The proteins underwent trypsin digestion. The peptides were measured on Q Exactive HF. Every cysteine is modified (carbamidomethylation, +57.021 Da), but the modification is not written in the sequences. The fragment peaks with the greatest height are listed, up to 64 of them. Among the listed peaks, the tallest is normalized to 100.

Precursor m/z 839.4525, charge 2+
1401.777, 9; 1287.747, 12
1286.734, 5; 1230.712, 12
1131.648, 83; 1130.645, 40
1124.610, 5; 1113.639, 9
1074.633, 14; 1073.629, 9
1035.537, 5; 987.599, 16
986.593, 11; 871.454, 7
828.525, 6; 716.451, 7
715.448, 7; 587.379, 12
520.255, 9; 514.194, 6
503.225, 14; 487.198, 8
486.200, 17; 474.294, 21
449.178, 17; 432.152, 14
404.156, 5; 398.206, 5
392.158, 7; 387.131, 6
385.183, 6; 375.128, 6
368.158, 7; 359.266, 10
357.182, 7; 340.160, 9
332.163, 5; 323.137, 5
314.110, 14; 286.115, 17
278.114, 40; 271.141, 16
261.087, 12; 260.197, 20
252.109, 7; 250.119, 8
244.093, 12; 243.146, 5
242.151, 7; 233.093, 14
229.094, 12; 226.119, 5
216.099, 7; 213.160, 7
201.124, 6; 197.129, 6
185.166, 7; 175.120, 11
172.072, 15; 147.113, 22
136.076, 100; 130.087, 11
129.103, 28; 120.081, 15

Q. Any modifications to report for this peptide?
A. Modifications to report: none.

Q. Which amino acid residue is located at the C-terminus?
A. Residue: lysine (K).

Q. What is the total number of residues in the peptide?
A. Residue count: 16.

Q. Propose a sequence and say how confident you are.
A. YNNGVGSGTLQIDVLK
Confidence: 0.99

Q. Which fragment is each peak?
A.
- 147.11: y(1)
- 260.20: y(2)
- 359.27: y(3)
- 474.29: y(4)
- 587.38: y(5)
- 828.53: y(7)
- 986.59: y(9)
- 1073.63: y(10)
- 1130.65: y(11)
- 1286.73: y(13)
- 278.11: b(2)
- 392.16: b(3)
- 449.18: b(4)
- 129.10: y(1)-H2O
- 130.09: y(1)-NH3
- 261.09: b(2)-NH3
- 375.13: b(3)-NH3
- 432.15: b(4)-NH3
- 250.12: a(2)
- 172.07: internal NG
- 185.17: internal VL-CO
- 213.16: internal VL
- 229.09: internal NN
- 242.15: internal LQ
- 271.14: internal NGV
- 286.12: internal NNG
- 385.18: internal NNGV
- 136.08: imm(Y)

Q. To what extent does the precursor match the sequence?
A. Taking 839.4440 as the calculated m/z, the error equals +10.2 ppm.

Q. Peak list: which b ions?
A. b2, b3 and b4.

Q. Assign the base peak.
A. You are looking at imm(Y) at m/z 136.076, which corresponds to the immonium ion of tyrosine.

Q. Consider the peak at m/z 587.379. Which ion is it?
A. The identity of the m/z 587.379 peak is y(5): the last 5 residues (IDVLK), charge 1+.